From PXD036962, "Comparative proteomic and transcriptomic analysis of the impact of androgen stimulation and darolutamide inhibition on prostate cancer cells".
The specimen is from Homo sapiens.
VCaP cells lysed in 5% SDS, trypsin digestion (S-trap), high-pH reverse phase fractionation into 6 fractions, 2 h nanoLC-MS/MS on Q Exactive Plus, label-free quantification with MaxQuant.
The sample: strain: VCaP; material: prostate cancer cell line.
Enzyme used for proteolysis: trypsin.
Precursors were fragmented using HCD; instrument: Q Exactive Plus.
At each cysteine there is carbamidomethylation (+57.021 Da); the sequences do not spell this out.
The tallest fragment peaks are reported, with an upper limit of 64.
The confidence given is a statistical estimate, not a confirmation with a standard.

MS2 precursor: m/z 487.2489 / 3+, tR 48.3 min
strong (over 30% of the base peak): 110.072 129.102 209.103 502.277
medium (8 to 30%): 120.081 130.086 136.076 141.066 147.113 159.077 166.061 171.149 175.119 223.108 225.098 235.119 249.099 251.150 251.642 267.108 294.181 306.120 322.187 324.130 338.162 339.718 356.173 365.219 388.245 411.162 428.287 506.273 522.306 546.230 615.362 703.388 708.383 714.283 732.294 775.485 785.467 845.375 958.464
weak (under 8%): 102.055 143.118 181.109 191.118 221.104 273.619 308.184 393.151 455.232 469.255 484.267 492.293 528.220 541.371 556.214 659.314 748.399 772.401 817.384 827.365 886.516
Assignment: GEHSYTGIIHAFK (confident, 99%)
Mods: none
Molecular formula: C67H98N18O19
Calculated mass: 1458.7256 Da
Precursor mass error: -0.5 ppm
Share of listed intensity explained: 70%
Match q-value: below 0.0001
Protein match: Solute carrier family 25 member 16 (SLC25A16, P16260)
Protein positions: 164-176
Observed mass: 1458.725 Da
Residues whose order the peaks leave open: G1-H3
Peak assignments: 110.072 immonium H, 502.277 y4, 129.102 y1-18, 209.103 internal HA, 147.113 y1, 365.219 y3, 120.081 immonium F, 615.362 y5, 732.294 b7, 130.086 y1-17, 251.642 y4^2, 136.076 immonium Y, 251.150 internal IH, 322.187 internal IHA, 714.283 b7-18, 294.181 y2, 324.130 b3, 306.120 b3-18, 845.375 b8, 249.099 internal EH-18, 159.077 a2, 411.162 b4, 225.098 internal HS, 785.467 y7, 267.108 internal EH, 356.173 internal HAF, 958.464 b9, 308.184 y5^2, 181.109 internal HA-28, 484.267 y4-18, 886.516 y8, 556.214 b5-18, 393.151 b4-18, 469.255 internal IHAF, 102.055 immonium E, 827.365 b8-18, 817.384 a8